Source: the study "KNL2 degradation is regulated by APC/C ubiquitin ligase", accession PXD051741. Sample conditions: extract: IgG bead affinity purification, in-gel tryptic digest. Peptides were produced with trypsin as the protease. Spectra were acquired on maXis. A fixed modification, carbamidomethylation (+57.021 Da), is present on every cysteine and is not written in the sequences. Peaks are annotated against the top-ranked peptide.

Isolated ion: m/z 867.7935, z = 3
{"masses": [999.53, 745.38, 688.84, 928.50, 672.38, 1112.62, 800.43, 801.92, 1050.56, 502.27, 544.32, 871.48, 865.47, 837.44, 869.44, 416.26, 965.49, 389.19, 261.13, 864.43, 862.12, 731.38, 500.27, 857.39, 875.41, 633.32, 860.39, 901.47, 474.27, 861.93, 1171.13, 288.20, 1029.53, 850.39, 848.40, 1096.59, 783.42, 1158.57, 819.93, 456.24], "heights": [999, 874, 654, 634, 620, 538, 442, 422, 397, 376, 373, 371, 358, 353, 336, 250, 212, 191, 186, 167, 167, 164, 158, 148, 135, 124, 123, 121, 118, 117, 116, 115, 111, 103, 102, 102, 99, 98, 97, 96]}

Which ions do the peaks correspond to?
288.20 (y2); 416.26 (y3); 544.32 (y4); 672.38 (y5); 800.43 (y6); 928.50 (y7); 999.53 (y8); 500.27 (y8 2+); 1112.62 (y9); 1050.56 (y17 2+); 1171.13 (y19 2+); 261.13 (b2); 389.19 (b3); 502.27 (b4); 688.84 (b11 2+); 745.38 (b12 2+); 801.92 (b13 2+); 837.44 (b14 2+); 901.47 (b15 2+); 965.49 (b16 2+); 1029.53 (b17 2+); 783.42 (y6-NH3); 456.24 (y7-NH3 2+); 474.27 (a4); 862.12 (prec-NH3 3+)

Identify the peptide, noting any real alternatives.
LM[Oxidation]QLPQHQQQQLLAQQQQQLR
Reliability: near certain
Not ruled out: none

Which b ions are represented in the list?
b2, b3, b4, b11, b12, b13, b14, b15, b16 and b17.